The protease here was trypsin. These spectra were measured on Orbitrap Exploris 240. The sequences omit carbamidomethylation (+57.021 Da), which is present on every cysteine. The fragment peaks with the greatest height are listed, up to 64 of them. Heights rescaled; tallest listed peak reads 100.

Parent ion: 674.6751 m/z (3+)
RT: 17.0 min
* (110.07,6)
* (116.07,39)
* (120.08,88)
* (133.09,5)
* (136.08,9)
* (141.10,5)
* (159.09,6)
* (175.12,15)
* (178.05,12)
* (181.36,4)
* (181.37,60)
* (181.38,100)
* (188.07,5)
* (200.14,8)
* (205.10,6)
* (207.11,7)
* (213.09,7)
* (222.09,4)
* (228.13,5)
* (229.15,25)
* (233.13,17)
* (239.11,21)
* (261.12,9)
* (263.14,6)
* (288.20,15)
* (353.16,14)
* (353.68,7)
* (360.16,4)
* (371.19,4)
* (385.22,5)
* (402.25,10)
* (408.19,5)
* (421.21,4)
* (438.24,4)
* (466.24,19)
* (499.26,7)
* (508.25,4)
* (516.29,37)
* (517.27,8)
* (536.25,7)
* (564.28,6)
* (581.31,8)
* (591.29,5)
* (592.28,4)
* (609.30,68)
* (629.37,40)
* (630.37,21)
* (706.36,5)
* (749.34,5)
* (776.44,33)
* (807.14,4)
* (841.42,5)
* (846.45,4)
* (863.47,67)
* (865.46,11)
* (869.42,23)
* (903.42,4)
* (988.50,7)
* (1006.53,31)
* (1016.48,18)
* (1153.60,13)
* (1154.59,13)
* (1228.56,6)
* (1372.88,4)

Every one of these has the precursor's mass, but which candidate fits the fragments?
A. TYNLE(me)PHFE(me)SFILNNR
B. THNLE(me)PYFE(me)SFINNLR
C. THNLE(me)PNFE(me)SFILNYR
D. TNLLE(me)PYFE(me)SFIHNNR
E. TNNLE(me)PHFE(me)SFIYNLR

B

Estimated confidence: fairly confident
Annotated peaks: 110.07 -> immonium H; 120.08 -> immonium F; 136.08 -> immonium Y; 175.12 -> y1; 200.14 -> internal NL-CO; 228.13 -> internal NL; 233.13 -> internal PY-CO; 239.11 -> b2; 261.12 -> internal PY; 288.20 -> y2; 353.16 -> b3; 353.68 -> b6++; 371.19 -> internal NLE(me); 385.22 -> y3-NH3; 402.25 -> y3; 408.19 -> internal PYF; 438.24 -> a4; 466.24 -> b4; 499.26 -> y4-NH3; 508.25 -> internal HNLE(me); 516.29 -> y4; 581.31 -> a5; 591.29 -> b5-H2O; 592.28 -> b5-NH3; 609.30 -> b5; 629.37 -> y5; 706.36 -> b6; 776.44 -> y6; 841.42 -> a7; 846.45 -> y7-NH3; 863.47 -> y7; 869.42 -> b7; 1006.53 -> y8; 1016.48 -> b8; 1153.60 -> y9; 1228.56 -> b10-H2O